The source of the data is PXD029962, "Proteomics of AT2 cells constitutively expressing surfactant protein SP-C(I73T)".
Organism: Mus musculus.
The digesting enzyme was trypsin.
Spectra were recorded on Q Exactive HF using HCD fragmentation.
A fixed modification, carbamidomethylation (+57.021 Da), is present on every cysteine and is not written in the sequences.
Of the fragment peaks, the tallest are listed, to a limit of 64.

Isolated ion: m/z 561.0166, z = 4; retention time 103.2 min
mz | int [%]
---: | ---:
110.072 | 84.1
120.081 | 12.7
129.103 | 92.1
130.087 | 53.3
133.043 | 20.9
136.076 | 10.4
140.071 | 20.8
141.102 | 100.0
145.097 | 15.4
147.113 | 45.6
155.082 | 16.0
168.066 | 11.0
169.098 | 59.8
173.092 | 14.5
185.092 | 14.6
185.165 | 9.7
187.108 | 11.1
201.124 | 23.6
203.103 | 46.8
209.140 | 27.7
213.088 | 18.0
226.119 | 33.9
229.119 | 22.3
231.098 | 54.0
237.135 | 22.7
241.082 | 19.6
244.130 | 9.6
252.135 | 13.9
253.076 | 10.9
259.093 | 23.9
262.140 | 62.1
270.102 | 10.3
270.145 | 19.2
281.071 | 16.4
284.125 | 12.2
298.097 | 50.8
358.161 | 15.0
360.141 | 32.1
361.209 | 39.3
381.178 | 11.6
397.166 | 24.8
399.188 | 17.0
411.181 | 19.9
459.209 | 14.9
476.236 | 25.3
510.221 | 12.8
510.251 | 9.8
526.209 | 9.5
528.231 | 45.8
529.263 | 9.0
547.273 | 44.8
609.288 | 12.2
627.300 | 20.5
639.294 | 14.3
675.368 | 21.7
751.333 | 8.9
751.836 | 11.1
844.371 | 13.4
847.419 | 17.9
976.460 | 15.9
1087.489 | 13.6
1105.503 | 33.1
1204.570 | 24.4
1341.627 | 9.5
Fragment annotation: 147.113 (y1 +K); 262.140 (y2 +D); 361.209 (y3 +V); 476.236 (y4 +D); 547.273 (y5 +A); 675.368 (y6 +K); 847.419 (y8 +GD); 976.460 (y9 +E); 1105.503 (y10 +E); 1204.570 (y11 +V); 1341.627 (y12 +H); 751.333 (y13^2 +C); 169.098 (b2 +PA); 270.145 (b3 +T); 399.188 (b4 +E); 528.231 (b5 +E); 627.300 (b6 +V); 129.103 (y1-H2O); 130.087 (y1-NH3); 244.130 (y2-H2O); 459.209 (y4-NH3); 529.263 (y5-H2O); 1087.489 (y10-H2O); 252.135 (b3-H2O); 381.178 (b4-H2O); 510.221 (b5-H2O); 609.288 (b6-H2O); 141.102 (a2); 145.097 (int(AT-CO)); 155.082 (int(AT-H2O)); 173.092 (int(AT)); 201.124 (int(EV-CO)); 203.103 (int(TE-CO)); 209.140 (int(HV-CO)); 213.088 (int(TE-H2O)); 229.119 (int(EV)); 231.098 (int(TE)); 237.135 (int(HV)); 241.082 (int(EE-H2O)); 259.093 (int(EE)); 270.102 (int(CH-CO)); 298.097 (int(CH)); 358.161 (int(EEV)); 360.141 (int(TEE)); 397.166 (int(CHV)); 411.181 (int(ICH)); 510.251 (int(VICH)); 526.209 (int(CHVE)); 110.072 (imm H); 133.043 (imm C(cam)); 751.836 (y13^2+i)
Proposed sequence: PATEEVICHVEEGDKADVDK - almost certain
Mods: only the fixed ones; Formula: C93H149N25O37S; Monoisotopic mass: 2240.0267 Da; Mass error: +4.7 ppm; Explained intensity: 88%; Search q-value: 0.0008; Measured neutral mass: 2240.037 Da; Residues whose order the peaks leave open: P1-A2, G13-D14